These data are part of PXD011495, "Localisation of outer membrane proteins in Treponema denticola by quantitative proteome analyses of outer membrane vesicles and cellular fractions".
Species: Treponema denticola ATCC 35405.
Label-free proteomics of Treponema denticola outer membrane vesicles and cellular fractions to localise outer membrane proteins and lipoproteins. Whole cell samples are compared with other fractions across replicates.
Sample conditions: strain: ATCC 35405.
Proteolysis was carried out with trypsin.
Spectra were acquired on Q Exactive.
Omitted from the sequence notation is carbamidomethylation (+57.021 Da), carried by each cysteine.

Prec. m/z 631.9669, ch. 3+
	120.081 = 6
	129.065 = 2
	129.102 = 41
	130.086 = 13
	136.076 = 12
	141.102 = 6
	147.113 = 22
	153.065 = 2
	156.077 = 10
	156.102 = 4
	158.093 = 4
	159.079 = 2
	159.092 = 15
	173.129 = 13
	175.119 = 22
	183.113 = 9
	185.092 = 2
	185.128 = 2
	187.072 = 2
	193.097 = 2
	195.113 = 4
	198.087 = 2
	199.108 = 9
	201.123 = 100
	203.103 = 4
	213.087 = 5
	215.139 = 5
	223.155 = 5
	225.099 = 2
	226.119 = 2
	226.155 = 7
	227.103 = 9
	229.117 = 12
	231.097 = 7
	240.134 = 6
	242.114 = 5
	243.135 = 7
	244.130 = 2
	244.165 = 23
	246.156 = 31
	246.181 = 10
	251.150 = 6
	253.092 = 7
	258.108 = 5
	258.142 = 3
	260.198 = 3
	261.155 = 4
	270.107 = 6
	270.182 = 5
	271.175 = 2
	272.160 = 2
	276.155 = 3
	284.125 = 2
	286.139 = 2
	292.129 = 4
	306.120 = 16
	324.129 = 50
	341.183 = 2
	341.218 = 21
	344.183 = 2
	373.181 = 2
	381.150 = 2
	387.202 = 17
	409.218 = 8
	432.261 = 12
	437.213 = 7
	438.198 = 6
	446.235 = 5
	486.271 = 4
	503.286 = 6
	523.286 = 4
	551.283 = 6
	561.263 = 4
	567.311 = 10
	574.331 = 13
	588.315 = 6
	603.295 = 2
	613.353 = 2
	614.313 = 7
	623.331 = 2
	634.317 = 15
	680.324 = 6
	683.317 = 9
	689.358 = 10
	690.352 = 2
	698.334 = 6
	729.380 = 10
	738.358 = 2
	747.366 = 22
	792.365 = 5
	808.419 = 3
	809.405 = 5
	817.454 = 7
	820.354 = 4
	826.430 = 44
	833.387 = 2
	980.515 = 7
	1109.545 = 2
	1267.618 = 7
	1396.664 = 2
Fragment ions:
  147.113 y1
  432.261 y3
  503.286 y4
  574.331 y5
  689.358 y6
  817.454 y7
  980.515 y8
  1109.545 y9
  1267.618 y11
  634.317 y11²⁺
  1396.664 y12
  747.366 y13²⁺
  833.387 y15²⁺
  229.117 b2
  286.139 b3
  129.102 y1-H2O
  130.086 y1-NH3
  486.271 y4-NH3
  738.358 y13-H2O²⁺
  201.123 a2
  258.142 a3
  258.108 DAA internal
  270.107 GDP internal
  284.125 PEG internal
  136.076 imm Y
Peptide call: DLGDPEGTEYKDAAERK [98%]
Mods: none | Intensity explained: 37% | Cleavages seen: 13 of 16 | From protein: Bifunctional purine biosynthesis protein PurH (purH, Q73LG8) | Taxon: Treponema denticola | Order not fixed by the main ion series: D1-L2, G7-T8, E15-R16